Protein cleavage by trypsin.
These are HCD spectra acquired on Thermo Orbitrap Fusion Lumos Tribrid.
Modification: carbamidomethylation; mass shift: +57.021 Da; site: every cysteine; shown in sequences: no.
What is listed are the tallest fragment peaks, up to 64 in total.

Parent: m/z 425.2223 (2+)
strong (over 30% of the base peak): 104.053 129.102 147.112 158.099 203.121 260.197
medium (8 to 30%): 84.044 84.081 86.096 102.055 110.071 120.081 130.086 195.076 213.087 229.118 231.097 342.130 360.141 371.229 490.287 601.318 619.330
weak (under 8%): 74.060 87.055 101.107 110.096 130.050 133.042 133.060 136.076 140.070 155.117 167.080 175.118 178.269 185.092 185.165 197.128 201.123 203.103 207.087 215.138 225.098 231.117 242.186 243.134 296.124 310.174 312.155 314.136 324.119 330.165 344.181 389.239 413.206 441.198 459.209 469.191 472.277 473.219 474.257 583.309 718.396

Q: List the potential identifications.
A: MVETELK (99%)

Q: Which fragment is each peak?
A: imm. T at 74.060 | imm. E-H2O at 84.044 | imm. K-NH3 at 84.081 | imm. L/I at 86.096 | imm. K at 101.107 | imm. E at 102.055 | imm. M at 104.053 | y1-H2O at 129.102 | y1-NH3 at 130.086 | y1 at 147.112 | internal VE-CO at 201.123 | internal ET-CO at 203.103 | a2 at 203.121 | internal ET-H2O at 213.087 | internal EL-CO at 215.138 | internal VE at 229.118 | internal ET at 231.097 | b2 at 231.117 | y2-H2O at 242.186 | internal EL at 243.134 | y2 at 260.197 | internal VET-H2O at 312.155 | internal VET at 330.165 | internal ETE-H2O at 342.130 | internal TEL at 344.181 | internal ETE at 360.141 | y3-H2O at 371.229 | y3 at 389.239 | internal VETE at 459.209 | y4-H2O at 472.277 | y4 at 490.287 | y5-H2O at 601.318 | y5 at 619.330 | y6 at 718.396

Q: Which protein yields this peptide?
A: 14-3-3 protein epsilon (YWHAE, P62258), residues 88 to 94.

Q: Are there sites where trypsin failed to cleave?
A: Zero.